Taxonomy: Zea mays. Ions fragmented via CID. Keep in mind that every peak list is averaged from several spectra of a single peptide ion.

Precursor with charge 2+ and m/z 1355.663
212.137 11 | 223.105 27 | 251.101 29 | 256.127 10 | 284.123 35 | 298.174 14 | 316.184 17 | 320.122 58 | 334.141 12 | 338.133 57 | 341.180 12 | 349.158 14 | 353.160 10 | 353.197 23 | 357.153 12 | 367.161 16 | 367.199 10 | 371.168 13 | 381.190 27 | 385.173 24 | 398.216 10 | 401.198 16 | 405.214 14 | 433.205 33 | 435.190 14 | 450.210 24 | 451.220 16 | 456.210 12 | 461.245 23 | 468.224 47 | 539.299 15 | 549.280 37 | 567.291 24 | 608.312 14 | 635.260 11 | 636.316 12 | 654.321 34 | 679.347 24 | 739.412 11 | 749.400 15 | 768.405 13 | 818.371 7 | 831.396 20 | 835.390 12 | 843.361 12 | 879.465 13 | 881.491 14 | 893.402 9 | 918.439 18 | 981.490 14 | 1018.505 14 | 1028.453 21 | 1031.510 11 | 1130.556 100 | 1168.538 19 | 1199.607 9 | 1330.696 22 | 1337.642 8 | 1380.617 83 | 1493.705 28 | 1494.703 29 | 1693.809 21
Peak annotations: y4 (461.245), y5 +F (608.312), y6 +A (679.347), y8 +TV (879.465), y10 +C[Carbamidomethyl]E (1168.538), y12 +PD (1380.617), y13 +L (1493.705), y15 +SI (1693.809), y20^2+ (1130.556), b2 +SY (251.101), b3 +S (338.133), b4 +L (451.220), b7 +PPW (831.396), b8 +S (918.439), b12 (1330.696), b3-H2O (320.122), b4-H2O (433.205), b11-H2O (1199.607), a2 (223.105), int(SLP) (298.174), int(PWS-H2O) (353.160), int(PWS) (371.168), int(PPW) (381.190), int(ETVA) (401.198), int(PPWS) (468.224), int(PPWSV) (567.291), int(PPWSVS) (654.321), y13 isotope (1494.703)
Proposed sequence: SYSLPPWSVSILPDC[Carbamidomethyl]ETVAFNTAR (prob. 99%)
Modifications: carbamidomethylation on C15
Monoisotopic mass: 2709.3109 Da